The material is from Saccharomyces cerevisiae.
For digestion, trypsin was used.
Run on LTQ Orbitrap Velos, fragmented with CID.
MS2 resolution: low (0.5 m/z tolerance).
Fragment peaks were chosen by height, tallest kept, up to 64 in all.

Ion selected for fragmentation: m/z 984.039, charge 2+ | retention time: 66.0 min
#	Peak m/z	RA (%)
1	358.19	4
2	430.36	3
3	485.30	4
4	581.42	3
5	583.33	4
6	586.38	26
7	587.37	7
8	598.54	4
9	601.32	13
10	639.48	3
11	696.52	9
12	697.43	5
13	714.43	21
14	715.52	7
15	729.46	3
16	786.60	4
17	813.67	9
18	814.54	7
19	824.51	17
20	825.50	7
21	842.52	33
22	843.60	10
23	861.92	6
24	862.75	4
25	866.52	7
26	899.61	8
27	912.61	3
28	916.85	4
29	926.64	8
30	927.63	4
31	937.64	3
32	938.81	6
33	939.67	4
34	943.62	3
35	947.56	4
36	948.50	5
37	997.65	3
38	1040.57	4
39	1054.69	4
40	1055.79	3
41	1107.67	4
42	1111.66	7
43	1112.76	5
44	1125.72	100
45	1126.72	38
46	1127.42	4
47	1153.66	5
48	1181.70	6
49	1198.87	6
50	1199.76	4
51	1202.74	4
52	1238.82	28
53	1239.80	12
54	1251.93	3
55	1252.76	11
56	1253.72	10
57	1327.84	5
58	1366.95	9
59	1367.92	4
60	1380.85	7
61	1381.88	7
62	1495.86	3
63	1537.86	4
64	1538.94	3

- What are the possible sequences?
  (+42.01)-SDINEKLPELLQDAVLK
Probability correct: 99%

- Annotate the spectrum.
    1125.72 y10
  1126.72 y10 M+1
  842.52 b7
  1238.82 y11
  824.51 b7-H2O
  601.32 b5
  1239.80 y11 M+1
  843.60 b7 M+1
  1366.95 y12
  899.61 y8
  1181.70 b10
  1153.66 a10
  1537.86 b13
  583.33 b5-H2O
  786.60 y7
  1107.67 y10-H2O
  358.19 b3
  1367.92 y12 M+1
  1040.57 a9
  1538.94 b13 M+1
  430.36 y4
  729.46 b6
  1495.86 y13

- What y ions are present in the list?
  y4, y7, y8, y10, y11, y12 and y13.